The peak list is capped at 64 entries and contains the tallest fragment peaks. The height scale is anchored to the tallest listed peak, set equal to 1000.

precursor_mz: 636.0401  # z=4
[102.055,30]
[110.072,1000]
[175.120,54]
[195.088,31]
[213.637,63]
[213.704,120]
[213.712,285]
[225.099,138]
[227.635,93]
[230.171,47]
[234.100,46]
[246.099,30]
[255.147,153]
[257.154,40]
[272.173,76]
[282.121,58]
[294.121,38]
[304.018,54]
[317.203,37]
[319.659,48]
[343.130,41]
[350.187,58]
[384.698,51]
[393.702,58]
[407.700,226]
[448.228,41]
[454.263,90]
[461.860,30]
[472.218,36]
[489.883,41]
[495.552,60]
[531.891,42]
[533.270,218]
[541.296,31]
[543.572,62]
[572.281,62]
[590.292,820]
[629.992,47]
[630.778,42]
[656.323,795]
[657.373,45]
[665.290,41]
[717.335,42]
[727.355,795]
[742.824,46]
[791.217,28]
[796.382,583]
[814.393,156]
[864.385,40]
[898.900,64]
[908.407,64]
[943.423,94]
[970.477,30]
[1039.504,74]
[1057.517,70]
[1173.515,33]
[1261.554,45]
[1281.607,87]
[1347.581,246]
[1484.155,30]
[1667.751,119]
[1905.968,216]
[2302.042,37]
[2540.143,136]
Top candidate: [TMT6plex]-SHSDASVGSHSSTESEHGSSSPR
Estimated confidence: 99%
Mods: a TMT 6/10/11-plex tag on the N-terminus; Precursor mass error: -0.5 ppm; Share of listed intensity explained: 80%; Taxon: Homo sapiens; Precursor neutral mass: 2540.131 Da; Order not fixed by the main ion series: T13-E14, S15-H17
Peaks accounted for: 175.120 = y1; 272.173 = y2; 533.270 = y5; 590.292 = y6; 943.423 = y9; 472.218 = y9++; 1173.515 = y11; 630.778 = y12++; 1347.581 = y13; 742.824 = y14++; 495.552 = y14+++; 543.572 = y16+++; 864.385 = y17++; 317.203 = b1; 454.263 = b2; 227.635 = b2++; 541.296 = b3; 656.323 = b4; 727.355 = b5; 814.393 = b6; 407.700 = b6++; 970.477 = b8; 1057.517 = b9; 1281.607 = b11; 255.147 = y2-NH3; 572.281 = y6-H2O; 665.290 = y13-H2O++; 319.659 = b4-H2O++; 796.382 = b6-H2O; 448.228 = b7-H2O++; 1039.504 = b9-H2O; 1667.751 = b15-H2O; 898.900 = b16-H2O++; 195.088 = int. HG; 225.099 = int. HS; 282.121 = int. GSH; 102.055 = imm. E; 110.072 = imm. H; 230.171 = whole tag

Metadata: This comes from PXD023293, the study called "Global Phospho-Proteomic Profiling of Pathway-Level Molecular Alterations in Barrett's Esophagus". The sample was sourced from Homo sapiens. Peptides were produced with trypsin as the protease. Note that the instrument was Q Exactive HF-X. The software merged each recognised isotope cluster into one peak at charge 1.